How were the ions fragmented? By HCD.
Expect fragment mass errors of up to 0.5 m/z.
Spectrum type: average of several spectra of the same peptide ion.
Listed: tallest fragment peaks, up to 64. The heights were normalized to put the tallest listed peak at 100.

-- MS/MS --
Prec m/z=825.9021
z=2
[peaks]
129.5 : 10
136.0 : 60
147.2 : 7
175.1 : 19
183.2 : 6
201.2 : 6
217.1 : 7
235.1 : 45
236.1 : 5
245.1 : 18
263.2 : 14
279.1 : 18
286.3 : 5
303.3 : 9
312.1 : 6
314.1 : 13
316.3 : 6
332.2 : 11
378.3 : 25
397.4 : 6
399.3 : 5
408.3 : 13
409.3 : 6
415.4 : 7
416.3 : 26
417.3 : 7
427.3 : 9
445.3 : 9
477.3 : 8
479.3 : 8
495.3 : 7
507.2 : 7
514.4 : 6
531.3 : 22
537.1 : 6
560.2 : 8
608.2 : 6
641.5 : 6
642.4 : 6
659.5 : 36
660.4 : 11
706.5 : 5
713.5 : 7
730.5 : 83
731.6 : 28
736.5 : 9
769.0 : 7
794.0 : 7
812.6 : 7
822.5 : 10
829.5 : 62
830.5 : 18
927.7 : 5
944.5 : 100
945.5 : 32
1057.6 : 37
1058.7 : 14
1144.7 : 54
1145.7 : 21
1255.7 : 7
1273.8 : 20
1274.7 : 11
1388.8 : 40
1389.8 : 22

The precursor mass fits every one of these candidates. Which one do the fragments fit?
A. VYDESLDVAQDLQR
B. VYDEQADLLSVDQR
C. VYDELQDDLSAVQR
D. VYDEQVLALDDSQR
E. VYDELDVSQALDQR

A fits best. Count of matched b and y ions: 17 for A, 12 for B, 9 for C, 8 for D and 11 for E.

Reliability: 99%
Marked peaks:
136.0: imm(Y)
175.1: y1
235.1: a2
245.1: b2-18
263.2: b2
286.3: y2-17
303.3: y2
378.3: b3
399.3: y3-17
415.4: y7^2
416.3: y3
417.3: y3 M+1
479.3: a4
507.2: b4
514.4: y4-17
531.3: y4
641.5: y5-18
642.4: y5-17
659.5: y5
660.4: y5 M+1
713.5: y6-17
730.5: y6
731.6: y6 M+1
812.6: y7-17
822.5: b7
829.5: y7
830.5: y7 M+1
944.5: y8
945.5: y8 M+1
1057.6: y9
1058.7: y9 M+1
1144.7: y10
1145.7: y10 M+1
1255.7: y11-18
1273.8: y11
1274.7: y11 M+1
1388.8: y12
1389.8: y12 M+1